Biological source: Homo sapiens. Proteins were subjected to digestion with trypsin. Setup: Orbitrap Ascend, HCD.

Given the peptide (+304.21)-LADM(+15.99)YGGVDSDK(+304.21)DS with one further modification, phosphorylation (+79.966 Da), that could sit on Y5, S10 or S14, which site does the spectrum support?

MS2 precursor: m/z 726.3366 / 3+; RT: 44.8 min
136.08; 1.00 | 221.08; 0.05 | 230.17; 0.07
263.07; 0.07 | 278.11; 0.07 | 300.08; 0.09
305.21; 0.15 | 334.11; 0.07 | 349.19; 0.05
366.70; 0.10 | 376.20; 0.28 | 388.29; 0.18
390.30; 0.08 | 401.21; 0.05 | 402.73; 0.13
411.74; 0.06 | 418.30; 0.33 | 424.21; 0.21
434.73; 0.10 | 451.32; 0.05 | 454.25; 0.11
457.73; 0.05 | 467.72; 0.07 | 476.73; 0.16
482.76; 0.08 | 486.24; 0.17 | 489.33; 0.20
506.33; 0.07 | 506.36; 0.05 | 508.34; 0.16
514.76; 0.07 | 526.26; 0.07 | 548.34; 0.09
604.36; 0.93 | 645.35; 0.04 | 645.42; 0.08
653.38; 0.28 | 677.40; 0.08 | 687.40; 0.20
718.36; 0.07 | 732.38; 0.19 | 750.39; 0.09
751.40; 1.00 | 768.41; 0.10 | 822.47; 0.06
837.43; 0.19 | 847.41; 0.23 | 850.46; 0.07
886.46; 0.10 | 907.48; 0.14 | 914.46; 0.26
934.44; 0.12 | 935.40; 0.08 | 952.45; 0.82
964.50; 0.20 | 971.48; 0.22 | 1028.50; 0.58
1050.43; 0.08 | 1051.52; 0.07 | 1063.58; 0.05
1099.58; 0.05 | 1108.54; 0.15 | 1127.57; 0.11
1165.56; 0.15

The modified residue is S10: (+304.21)-LADM(+15.99)YGGVDS(+79.97)DK(+304.21)DS. Compatible with y2 at 221.08, y3 at 653.38 and y4 at 768.41: S10. Not compatible: S14. S10, not Y5, is consistent with b5 at 914.46, b6 at 971.48 and b7 at 1028.50.

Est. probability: 99%
Assigned peaks: 136.08 -> Y immonium, 221.08 -> y2, 263.07 -> internal DM(+15.99), 278.11 -> internal YGG, 305.21 -> cleaved tag, 334.11 -> internal ADM(+15.99), 390.30 -> a1, 418.30 -> b1, 476.73 -> y6-H3PO4(2+), 489.33 -> b2, 526.26 -> y7-H3PO4(2+), 548.34 -> internal DK(+304.21), 604.36 -> b3, 653.38 -> y3, 687.40 -> b4-CH4SO, 750.39 -> y4-H2O, 751.40 -> b4, 768.41 -> y4, 837.43 -> y5-H3PO4, 850.46 -> b5-CH4SO, 886.46 -> a5, 907.48 -> b6-CH4SO, 914.46 -> b5, 935.40 -> y5, 952.45 -> y6-H3PO4, 964.50 -> b7-CH4SO, 971.48 -> b6, 1028.50 -> b7, 1050.43 -> y6, 1051.52 -> y7-H3PO4, 1063.58 -> b8-CH4SO, 1099.58 -> a8, 1108.54 -> y8-H3PO4, 1127.57 -> b8, 1165.56 -> y9-H3PO4